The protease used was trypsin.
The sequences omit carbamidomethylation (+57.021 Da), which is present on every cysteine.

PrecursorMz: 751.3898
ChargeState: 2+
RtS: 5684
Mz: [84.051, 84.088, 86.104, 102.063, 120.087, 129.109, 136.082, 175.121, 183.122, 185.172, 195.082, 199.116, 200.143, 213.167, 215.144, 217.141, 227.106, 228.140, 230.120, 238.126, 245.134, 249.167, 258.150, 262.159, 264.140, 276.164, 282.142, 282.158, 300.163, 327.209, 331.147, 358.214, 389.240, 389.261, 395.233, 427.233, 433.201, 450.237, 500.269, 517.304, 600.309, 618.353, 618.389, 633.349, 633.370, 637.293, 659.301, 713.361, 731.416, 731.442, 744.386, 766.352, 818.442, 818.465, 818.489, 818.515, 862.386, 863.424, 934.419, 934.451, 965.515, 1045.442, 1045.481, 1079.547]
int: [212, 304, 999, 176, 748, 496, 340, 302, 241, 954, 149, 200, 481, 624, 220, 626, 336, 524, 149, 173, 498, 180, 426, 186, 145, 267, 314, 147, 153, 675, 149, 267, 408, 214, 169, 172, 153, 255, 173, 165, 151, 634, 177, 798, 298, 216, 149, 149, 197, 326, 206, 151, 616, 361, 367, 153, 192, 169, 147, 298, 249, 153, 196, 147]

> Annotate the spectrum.
a2 at 185.172; b3 at 327.209; b2 at 213.167; y2-H2O at 258.150; y3 at 389.240; y5 at 633.370; y8 at 934.451; y2 at 276.164; int PFL at 358.214; y6-H2O at 744.386; y9-NH3 at 1045.481

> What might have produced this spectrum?
VLNLQGDEPFLEK, probability 0.99